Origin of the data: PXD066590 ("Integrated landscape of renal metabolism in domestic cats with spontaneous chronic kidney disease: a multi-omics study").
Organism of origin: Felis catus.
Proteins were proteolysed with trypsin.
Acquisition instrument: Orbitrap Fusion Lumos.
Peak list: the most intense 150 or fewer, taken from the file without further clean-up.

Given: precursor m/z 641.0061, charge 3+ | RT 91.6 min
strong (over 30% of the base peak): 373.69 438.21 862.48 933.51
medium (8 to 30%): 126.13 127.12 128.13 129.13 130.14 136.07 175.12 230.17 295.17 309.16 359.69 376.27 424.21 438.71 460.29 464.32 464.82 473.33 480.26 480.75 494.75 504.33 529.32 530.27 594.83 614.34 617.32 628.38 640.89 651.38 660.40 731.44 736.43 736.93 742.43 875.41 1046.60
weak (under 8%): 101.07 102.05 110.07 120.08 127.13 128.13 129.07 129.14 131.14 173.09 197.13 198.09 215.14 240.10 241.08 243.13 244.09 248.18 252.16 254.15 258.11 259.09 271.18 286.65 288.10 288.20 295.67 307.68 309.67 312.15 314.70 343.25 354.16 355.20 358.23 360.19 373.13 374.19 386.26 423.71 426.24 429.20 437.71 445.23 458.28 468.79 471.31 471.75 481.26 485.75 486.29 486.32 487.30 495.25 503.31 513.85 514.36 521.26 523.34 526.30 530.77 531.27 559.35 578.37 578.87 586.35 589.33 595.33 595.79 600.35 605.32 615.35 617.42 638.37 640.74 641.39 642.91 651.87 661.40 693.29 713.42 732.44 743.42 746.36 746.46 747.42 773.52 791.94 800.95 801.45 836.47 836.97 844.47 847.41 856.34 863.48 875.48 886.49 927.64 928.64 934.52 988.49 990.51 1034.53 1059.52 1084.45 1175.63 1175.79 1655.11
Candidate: [+229.1629]-YSHEEIAMATVTALR
Chance of being right: 0.99
Modifications: a TMT 6/10/11-plex tag on the N-terminus
Molecular formula: C81[13C]4H138N21[15N]O26S
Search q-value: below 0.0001
Protein match: Fructose-bisphosphate aldolase (ALDOA, A0ABI7ZTN8)
Location: 323-337
Precursor neutral mass: 1919.996 Da
Residues the ladder does not order: Y1-S2, T12-A13
Ion assignments: 175.12 y1, 288.20 y2, 460.29 y4, 559.35 y5, 660.40 y6, 731.44 y7, 862.48 y8, 933.51 y9, 1046.60 y10, 1175.63 y11, 480.26 b2, 617.32 b3, 309.16 b3^2+, 746.36 b4, 373.69 b4^2+, 875.41 b5, 438.21 b5^2+, 988.49 b6, 494.75 b6^2+, 1059.52 b7, 530.27 b7^2+, 595.79 b8^2+, 271.18 y2-17, 713.42 y7-18, 844.47 y8-18, 429.20 b5-18^2+, 485.75 b6-18^2+, 521.26 b7-18^2+, 589.33 a3, 847.41 a5, 173.09 int. AT, 215.14 int. EI-28, 241.08 int. EE-18, 243.13 int. EI, 259.09 int. EE, 102.05 imm E, 110.07 imm H, 136.07 imm Y, 230.17 cleaved tag, 126.13 tag reporter, 127.12 tag reporter, 127.13 tag reporter, 128.13 tag reporter, 128.13 tag reporter, 129.13 tag reporter, 129.14 tag reporter, 130.14 tag reporter, 131.14 tag reporter, 309.67 b3^2+ isotope, 374.19 b4^2+ isotope, 438.71 b5^2+ isotope, 495.25 b6^2+ isotope, 530.77 b7^2+ isotope, 531.27 b7^2+ 2nd isotope, 661.40 y6 isotope, 732.44 y7 isotope, 863.48 y8 isotope, 934.52 y9 isotope